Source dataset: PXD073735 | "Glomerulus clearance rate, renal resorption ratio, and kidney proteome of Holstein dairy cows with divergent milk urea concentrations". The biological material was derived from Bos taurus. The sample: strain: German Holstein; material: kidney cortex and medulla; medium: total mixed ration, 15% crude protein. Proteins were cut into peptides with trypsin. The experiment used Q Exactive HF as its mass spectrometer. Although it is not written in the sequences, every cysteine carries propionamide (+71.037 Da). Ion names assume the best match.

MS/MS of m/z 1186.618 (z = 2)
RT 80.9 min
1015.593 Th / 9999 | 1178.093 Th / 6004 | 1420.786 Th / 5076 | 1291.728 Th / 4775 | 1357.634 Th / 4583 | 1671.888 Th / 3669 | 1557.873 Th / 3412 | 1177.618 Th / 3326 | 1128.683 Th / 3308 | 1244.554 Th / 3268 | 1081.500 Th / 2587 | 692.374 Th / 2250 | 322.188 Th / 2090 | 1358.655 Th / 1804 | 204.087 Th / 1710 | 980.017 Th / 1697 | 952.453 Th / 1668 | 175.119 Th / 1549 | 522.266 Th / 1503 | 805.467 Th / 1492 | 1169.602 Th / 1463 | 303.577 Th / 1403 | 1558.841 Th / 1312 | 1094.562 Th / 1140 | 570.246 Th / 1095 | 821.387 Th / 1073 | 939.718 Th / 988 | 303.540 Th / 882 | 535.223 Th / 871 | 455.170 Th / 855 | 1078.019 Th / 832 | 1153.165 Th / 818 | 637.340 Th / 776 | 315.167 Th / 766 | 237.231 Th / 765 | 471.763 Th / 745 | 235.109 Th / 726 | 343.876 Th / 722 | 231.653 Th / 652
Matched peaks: {"175.119": "y1+", "322.188": "y2+", "522.266": "y4+", "692.374": "y6+", "805.467": "y7+", "1015.593": "y9+", "1128.683": "y10+", "1291.728": "y11+", "1420.786": "y12+", "1557.873": "y13+", "1671.888": "y14+", "980.017": "y17++", "1094.562": "y19++", "952.453": "b9+", "1081.500": "b10+", "1244.554": "b11+", "1357.634": "b12+", "570.246": "b6-H2O+", "1177.618": "parent-H2O++", "1178.093": "parent-NH3++", "315.167": "int(SIN)"}
Assignment: IANDSSINHEYLPILGLAEFR
Assignment confidence: 0.99
Modified residues: none; Chemical formula: C107H166N28O33; Matched intensity: 78%; Bond coverage: 13 of 20; Source protein: Aspartate aminotransferase, cytoplasmic (GOT1, P33097); Position in protein: 61-81